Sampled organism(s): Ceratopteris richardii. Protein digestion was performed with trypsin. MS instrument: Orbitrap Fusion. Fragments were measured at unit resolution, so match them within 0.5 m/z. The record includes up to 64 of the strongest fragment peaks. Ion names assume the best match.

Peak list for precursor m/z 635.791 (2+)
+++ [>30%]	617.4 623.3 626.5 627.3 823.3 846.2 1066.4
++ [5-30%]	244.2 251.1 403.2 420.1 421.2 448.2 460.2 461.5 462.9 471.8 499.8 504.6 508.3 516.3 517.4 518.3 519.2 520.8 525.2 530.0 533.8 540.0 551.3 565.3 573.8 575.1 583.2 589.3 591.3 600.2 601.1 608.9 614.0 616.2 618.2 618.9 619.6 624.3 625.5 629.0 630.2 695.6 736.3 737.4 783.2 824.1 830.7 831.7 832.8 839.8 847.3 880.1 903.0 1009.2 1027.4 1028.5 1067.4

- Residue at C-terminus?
  K = lysine.

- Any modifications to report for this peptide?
  No.

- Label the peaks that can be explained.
  y2 244.2; a4 420.1; b4 448.2; y4 460.2; y9(2+) 533.8; y5 589.3; precursor-H2O(2+) 626.5; y6 736.3; y6 iso1 737.4; y7 823.3; y7 iso1 824.1; b9 1027.4; y9 1066.4; y9 iso1 1067.4

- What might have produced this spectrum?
  GFGWSFESEPK (prob. 0.99)

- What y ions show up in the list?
  y2, y4, y5, y6, y7 and y9.